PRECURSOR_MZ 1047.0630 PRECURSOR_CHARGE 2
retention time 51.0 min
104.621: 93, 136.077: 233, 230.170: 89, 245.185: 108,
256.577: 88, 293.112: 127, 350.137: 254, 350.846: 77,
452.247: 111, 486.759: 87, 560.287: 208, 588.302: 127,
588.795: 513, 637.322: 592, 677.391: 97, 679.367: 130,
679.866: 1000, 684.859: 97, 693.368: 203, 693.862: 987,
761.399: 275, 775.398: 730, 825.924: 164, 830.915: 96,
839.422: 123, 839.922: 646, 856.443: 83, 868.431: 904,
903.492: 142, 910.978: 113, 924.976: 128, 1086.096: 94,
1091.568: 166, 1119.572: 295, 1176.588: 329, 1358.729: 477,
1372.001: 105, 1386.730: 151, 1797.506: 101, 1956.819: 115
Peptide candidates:
- [TMTpro]-RESPESEGPIYEGLIL, 0.99
Formula: C87[13C]7H150N20[15N]2O31 | Explained intensity: 68% | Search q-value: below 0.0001 | Organism: Mus musculus | Order not fixed by the main ion series: R1-S3, P4-E5, S6-E7
Assigned peaks: imm(Y) (136.077), y2 (245.185), int YE (293.112), int YEG (350.137), b8++ (588.795), b9++ (637.322), b3 (677.391), b10-H2O++ (684.859), b10++ (693.862), b11++ (775.398), b12-H2O++ (830.915), b12++ (839.922), b13++ (868.431), b5 (903.492), b14++ (924.976), a7 (1091.568), b7 (1119.572), b8 (1176.588), a10 (1358.729), b10 (1386.730)

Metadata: The sample was prepared from Mus musculus. Sample details: material: medial prefrontal cortex. Digestion: trypsin. Spectrometer: Orbitrap Fusion Lumos.